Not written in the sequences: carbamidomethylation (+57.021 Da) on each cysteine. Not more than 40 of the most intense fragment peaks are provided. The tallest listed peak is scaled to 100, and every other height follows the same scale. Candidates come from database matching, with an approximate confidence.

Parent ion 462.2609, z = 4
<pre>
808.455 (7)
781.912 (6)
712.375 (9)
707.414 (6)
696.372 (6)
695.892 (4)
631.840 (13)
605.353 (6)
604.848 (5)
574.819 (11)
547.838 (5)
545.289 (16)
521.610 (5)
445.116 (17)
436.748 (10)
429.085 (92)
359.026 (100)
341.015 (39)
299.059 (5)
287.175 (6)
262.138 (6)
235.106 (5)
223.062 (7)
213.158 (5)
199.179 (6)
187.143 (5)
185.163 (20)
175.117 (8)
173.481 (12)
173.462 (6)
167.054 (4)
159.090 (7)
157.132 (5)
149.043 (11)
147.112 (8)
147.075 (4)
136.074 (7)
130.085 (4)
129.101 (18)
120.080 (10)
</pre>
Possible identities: {"VLAGDKNYILADELRR": "99%"}
Calculated monoisotopic mass: 1845.0108 Da | Precursor error: +2.0 ppm | Intensity explained: 21% | Protein's organism: Labeo rohita | Precursor neutral mass: 1845.014 Da
Explained peaks:
- 185.163: a2
- 545.289: y14³⁺
- 631.840: y10²⁺
- 574.819: y9²⁺
- 436.748: y7²⁺
- 175.117: y1
- 136.074: imm Y
- 287.175: y4²⁺
- 781.912: y13²⁺
- 213.158: b2
- 521.610: y13³⁺
- 695.892: y11²⁺

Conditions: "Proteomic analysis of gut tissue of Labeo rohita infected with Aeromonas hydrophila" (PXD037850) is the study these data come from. The material is from Labeo rohita. The sample: material: intestine tissue; treatment: vehicle (PBS injection); time: 48 hours post infection. Protease: trypsin. Instrument used: Orbitrap Fusion. Fragmentation used: HCD.